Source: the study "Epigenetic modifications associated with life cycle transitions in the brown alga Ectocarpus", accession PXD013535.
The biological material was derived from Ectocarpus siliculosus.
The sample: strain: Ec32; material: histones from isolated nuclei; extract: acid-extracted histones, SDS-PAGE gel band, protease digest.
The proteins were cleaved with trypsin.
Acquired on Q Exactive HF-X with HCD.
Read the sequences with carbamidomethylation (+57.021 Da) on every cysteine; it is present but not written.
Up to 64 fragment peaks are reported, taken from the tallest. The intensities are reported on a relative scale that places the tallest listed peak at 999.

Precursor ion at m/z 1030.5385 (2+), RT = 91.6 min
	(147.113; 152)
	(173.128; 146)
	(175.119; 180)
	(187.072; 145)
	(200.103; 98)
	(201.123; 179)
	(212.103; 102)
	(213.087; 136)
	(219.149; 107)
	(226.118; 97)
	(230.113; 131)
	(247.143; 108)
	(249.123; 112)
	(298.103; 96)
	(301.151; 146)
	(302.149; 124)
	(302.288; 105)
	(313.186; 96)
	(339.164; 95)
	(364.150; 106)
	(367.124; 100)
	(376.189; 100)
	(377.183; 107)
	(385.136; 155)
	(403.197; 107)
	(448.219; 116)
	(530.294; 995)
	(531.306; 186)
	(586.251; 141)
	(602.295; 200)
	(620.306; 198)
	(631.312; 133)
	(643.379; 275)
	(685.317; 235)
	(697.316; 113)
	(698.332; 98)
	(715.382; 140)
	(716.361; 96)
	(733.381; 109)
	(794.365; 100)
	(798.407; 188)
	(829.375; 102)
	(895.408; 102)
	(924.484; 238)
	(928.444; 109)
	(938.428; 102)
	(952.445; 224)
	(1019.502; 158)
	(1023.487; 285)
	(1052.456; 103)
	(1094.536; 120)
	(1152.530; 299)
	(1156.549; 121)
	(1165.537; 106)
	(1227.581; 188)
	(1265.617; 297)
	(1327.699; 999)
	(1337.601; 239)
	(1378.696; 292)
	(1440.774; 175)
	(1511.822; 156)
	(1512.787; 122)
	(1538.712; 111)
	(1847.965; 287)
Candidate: ATFTQALPDMLEVLPAGASK - high, 90%
PTMs: none
Calculated monoisotopic mass: 2059.0660 Da
Precursor error: -1.7 ppm
Intensity explained: 42%
Species: Ectocarpus siliculosus
Peak assignments: 147.113 is y1; 200.103 is int AGA; 226.118 is int PAG; 301.151 is int TQA; 302.149 is b3-18; 313.186 is int QAL; 377.183 is int FTQ; 403.197 is b4-18; 448.219 is int FTQA; 530.294 is y6; 586.251 is int PDMLE; 602.295 is b6-18; 620.306 is b6; 643.379 is y7; 715.382 is b7-18; 716.361 is b7-17; 733.381 is b7; 928.444 is b9-17; 1327.699 is y13; 1440.774 is y14; 1511.822 is y15; 1512.787 is b14-18
Another precursor seems to contribute: EGESIQAALDAASPGTTILIEAGTYHEAFK, charge 3, m/z 1030.85; its peaks: 187.072 is b2; 1023.487 is y9; 1152.530 is y10; 1156.549 is b12; 1265.617 is y11; 1378.696 is y12; 1847.965 is y17